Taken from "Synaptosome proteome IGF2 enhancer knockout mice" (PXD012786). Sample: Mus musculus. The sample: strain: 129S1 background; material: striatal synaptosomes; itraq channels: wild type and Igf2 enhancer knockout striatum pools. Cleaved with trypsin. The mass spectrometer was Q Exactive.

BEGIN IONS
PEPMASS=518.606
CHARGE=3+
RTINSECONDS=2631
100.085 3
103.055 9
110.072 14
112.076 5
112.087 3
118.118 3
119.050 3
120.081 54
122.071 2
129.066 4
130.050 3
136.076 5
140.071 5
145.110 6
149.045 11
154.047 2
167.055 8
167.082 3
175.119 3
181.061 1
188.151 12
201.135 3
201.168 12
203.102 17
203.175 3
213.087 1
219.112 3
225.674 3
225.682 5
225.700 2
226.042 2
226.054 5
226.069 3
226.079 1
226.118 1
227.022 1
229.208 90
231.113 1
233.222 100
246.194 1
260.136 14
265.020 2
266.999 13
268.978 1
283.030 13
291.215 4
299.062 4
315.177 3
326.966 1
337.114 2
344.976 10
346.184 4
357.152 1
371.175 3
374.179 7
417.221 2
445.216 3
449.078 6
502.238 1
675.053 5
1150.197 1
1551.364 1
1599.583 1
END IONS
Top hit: (itraq4)-DNAGAATEEFIK(itraq4) [highly likely, 90%]
Chemical formula: C62[13C]6H108N16[15N]2O23
Bond coverage: 5 of 11
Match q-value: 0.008
Protein: Fructose-bisphosphate aldolase C (Aldoc, P05063)
Protein positions: 319-330
Organism: Mus musculus
Observed mass: 1552.796 Da
Stretches of unproven order: A5-I11
Ion assignments: {"120.081": "immonium F", "145.110": "cleaved tag", "260.136": "b1", "291.215": "y1", "346.184": "a2", "357.152": "b2-NH3", "374.179": "b2", "417.221": "a3", "445.216": "b3", "502.238": "b4"}